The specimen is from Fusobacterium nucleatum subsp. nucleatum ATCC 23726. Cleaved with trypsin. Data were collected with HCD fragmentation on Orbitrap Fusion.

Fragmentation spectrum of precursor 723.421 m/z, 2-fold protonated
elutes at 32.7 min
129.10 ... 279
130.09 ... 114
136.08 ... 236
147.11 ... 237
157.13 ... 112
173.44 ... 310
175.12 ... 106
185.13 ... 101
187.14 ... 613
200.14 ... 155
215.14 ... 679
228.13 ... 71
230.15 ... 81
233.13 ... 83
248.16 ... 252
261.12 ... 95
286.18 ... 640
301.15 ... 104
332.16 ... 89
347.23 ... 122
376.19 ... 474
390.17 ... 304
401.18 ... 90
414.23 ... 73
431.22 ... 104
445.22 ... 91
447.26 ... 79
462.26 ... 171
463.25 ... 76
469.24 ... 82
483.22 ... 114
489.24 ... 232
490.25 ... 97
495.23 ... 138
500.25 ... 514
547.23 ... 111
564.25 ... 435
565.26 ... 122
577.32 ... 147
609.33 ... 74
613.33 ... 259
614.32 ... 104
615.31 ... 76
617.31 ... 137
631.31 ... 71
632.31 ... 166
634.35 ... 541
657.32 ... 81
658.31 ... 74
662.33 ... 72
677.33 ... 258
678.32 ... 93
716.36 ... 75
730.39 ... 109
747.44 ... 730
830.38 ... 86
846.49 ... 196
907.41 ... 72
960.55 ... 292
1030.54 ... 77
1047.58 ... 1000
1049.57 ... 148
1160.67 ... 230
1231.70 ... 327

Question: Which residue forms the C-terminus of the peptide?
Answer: Arginine, written R.

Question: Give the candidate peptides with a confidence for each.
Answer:
* TLAISNVLGSTITR	very strong

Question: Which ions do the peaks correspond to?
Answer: 157.13 [internal LA-CO], 175.12 [y1], 185.13 [internal LA], 187.14 [a2], 215.14 [b2], 286.18 [b3], 301.15 [internal SNV], 634.35 [y6], 747.44 [y7], 846.49 [y8], 960.55 [y9], 1030.54 [y10-NH3], 1047.58 [y10], 1160.67 [y11], 1231.70 [y12]

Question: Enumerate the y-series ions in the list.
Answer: y1, y6, y7, y8, y9, y10, y11 and y12.

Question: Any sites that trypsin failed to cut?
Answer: There are none.

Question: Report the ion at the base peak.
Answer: m/z 1047.58, ion y10, the last 10 residues (SNVLGSTITR), charge 1+.

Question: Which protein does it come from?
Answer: Glutamine--fructose-6-phosphate aminotransferase [isomerizing] (glmS, Q8RG65), residues 369 to 382.